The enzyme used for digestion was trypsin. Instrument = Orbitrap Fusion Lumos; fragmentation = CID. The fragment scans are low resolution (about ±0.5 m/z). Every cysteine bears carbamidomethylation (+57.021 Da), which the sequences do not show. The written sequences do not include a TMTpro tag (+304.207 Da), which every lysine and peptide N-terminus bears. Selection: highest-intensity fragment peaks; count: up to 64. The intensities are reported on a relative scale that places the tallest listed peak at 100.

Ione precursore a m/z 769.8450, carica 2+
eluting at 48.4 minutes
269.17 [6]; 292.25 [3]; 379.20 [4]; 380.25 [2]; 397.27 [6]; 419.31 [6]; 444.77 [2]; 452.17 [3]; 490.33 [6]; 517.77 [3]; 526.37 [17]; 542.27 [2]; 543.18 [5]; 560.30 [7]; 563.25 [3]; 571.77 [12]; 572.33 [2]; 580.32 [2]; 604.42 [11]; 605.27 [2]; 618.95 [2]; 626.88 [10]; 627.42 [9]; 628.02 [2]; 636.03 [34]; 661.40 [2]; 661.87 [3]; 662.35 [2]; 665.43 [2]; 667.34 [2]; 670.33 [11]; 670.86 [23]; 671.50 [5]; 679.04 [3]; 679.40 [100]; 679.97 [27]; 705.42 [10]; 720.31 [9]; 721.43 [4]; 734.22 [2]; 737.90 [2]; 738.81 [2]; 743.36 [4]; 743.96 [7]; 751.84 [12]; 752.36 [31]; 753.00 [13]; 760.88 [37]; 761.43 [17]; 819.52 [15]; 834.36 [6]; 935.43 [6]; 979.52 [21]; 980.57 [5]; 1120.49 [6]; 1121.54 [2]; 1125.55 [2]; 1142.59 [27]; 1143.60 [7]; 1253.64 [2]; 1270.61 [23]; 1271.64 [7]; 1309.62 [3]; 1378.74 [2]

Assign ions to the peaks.
269.17: y2+
397.27: y3+
560.30: y4+
720.31: y5+
834.36: y6+
935.43: y7+
1120.49: y9+
419.31: b1+
604.42: b3+
705.42: b4+
819.52: b5+
979.52: b6+
1142.59: b7+
1270.61: b8+
379.20: y3-H2O+
542.27: y4-H2O+
543.18: y4-NH3+
1125.55: b7-NH3+
1253.64: b8-NH3+
760.88: prec-H2O++
605.27: b3+ isotope
721.43: y5+ isotope
980.57: b6+ isotope
1121.54: y9+ isotope
1143.60: b7+ isotope
1271.64: b8+ isotope

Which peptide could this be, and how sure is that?
NGQTNCYQSY
Conf.: 99%

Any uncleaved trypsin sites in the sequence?
Zero missed sites.

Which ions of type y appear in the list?
y2, y3, y4, y5, y6, y7 and y9.

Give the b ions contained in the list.
b1, b3, b4, b5, b6, b7 and b8.